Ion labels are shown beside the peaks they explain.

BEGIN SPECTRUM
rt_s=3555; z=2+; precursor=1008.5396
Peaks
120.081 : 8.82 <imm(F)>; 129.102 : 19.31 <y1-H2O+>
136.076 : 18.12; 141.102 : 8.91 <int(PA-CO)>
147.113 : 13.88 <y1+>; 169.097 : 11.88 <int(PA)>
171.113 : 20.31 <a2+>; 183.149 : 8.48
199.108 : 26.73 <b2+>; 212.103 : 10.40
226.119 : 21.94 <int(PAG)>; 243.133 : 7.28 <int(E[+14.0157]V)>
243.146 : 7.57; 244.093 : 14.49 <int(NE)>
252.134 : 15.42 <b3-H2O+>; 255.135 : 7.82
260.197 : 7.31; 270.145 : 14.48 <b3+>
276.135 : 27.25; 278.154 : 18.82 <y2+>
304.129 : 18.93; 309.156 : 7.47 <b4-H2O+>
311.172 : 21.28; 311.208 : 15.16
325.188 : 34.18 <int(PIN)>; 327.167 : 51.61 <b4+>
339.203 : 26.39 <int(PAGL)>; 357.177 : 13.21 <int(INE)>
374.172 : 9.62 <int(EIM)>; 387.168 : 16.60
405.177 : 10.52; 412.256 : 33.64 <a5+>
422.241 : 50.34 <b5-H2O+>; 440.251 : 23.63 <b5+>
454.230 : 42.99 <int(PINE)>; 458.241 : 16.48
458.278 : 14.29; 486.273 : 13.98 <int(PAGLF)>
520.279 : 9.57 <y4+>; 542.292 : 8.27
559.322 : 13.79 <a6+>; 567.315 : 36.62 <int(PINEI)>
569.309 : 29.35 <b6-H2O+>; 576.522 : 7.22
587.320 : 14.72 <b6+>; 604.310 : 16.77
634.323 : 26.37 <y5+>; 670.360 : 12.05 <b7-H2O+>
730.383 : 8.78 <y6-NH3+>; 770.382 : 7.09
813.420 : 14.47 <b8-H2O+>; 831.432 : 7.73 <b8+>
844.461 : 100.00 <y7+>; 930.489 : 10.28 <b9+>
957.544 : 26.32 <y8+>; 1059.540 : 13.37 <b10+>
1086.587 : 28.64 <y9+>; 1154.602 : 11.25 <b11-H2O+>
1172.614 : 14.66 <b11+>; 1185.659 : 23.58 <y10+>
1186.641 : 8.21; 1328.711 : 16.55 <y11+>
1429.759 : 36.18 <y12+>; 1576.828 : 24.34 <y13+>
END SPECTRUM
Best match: TPAGLFTE[+14.0157]VELPINEIMK
Posterior probability: 90%
Competing matches: -
Calculated mass: 2015.0649 Da | Share of listed intensity explained: 80% | Bonds covered: 14 of 17 | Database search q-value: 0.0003 | Neutral mass: 2015.065 Da

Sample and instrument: The sample is from Prevotella intermedia ATCC 25611 = DSM 20706. Recorded for this sample: strain: ATCC 25611. Proteins were proteolysed with trypsin. Data acquired on Orbitrap Fusion Lumos.